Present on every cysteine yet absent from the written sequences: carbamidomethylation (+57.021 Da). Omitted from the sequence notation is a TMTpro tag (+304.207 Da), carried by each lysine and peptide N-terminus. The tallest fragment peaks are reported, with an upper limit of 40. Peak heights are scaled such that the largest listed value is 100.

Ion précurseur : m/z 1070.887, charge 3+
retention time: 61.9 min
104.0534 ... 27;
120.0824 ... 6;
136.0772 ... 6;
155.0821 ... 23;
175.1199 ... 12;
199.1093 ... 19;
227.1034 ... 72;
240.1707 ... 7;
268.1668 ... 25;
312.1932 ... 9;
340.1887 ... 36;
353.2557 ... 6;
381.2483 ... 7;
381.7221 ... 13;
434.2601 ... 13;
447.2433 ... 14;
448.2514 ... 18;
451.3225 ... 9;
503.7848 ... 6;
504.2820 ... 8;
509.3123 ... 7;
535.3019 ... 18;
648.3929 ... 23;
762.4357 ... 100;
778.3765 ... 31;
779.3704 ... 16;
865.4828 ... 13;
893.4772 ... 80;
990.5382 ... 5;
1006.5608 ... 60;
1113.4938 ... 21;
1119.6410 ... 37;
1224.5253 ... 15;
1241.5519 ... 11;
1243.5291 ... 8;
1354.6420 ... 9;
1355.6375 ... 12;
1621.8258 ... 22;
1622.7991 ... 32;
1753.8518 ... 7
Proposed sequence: ETLNMLLPEIMPGLIQGYDNSESSVR
P(correct): 99%
Lower-ranked matches: none
Modified residues: only the fixed ones; Intensity explained: 80%; Bond coverage: 13 of 25; Protein's organism: Mus musculus; Observed mass: 3209.639 Da; Order not fixed by the main ion series: P8-L14, G17-D19, N20-E22, S23-V25
Assigned peaks:
104.0534 ... 27 "imm M";
120.0824 ... 6 "?";
136.0772 ... 6 "imm Y";
155.0821 ... 23 "int. PG";
175.1199 ... 12 "y1";
199.1093 ... 19 "int. PE-CO";
227.1034 ... 72 "int. PE";
240.1707 ... 7 "?";
268.1668 ... 25 "int. PGL";
312.1932 ... 9 "?";
340.1887 ... 36 "int. LPE";
353.2557 ... 6 "?";
381.2483 ... 7 "?";
381.7221 ... 13 "?";
434.2601 ... 13 "b1";
447.2433 ... 14 "?";
448.2514 ... 18 "y4";
451.3225 ... 9 "?";
503.7848 ... 6 "?";
504.2820 ... 8 "?";
509.3123 ... 7 "int. PGLIQ";
535.3019 ... 18 "b2";
648.3929 ... 23 "b3";
762.4357 ... 100 "b4";
778.3765 ... 31 "y7";
779.3704 ... 16 "?";
865.4828 ... 13 "a5";
893.4772 ... 80 "b5";
990.5382 ... 5 "?";
1006.5608 ... 60 "b6";
1113.4938 ... 21 "y10";
1119.6410 ... 37 "b7";
1224.5253 ... 15 "y11-NH3";
1241.5519 ... 11 "y11";
1243.5291 ... 8 "?";
1354.6420 ... 9 "y12";
1355.6375 ... 12 "y12 iso1";
1621.8258 ... 22 "?";
1622.7991 ... 32 "?";
1753.8518 ... 7 "?"

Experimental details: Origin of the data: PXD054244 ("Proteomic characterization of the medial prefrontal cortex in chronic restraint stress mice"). Sample origin: Mus musculus. Sample details: material: medial prefrontal cortex. Cleavage enzyme: trypsin. Note that the instrument was Orbitrap Fusion Lumos.